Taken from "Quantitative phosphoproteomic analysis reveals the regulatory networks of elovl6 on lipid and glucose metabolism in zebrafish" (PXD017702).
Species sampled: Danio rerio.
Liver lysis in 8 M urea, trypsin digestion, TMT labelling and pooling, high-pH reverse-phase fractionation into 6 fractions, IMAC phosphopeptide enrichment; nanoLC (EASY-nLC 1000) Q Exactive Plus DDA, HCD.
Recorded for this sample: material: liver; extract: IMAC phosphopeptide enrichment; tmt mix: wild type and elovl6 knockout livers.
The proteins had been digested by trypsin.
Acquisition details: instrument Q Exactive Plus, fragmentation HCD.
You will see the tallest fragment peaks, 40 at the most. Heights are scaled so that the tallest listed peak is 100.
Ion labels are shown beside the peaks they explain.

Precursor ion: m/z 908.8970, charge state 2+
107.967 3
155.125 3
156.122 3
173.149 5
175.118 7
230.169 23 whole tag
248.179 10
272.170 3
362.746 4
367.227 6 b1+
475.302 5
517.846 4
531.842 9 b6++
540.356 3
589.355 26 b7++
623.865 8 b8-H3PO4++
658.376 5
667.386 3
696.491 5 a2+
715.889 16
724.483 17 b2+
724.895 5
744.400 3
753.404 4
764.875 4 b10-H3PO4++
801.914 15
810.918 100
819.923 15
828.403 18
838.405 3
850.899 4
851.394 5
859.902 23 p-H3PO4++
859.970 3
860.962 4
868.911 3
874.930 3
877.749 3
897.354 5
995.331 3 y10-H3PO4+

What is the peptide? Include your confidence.
(tmt)-HK(tmt)PAGIDS(ph)S(ph)DGD - 99%

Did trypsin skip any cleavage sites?
None.

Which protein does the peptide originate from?
ATP-dependent RNA helicase DDX55 (ddx55, Q8JHJ2), residues 582 to 593.

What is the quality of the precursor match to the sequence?
Theoretical m/z = 908.8996, thus error = -2.9 ppm.

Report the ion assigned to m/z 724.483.
The peak at m/z 724.483 comes from b2+, that is, the first 2 residues (HK), charge 1+.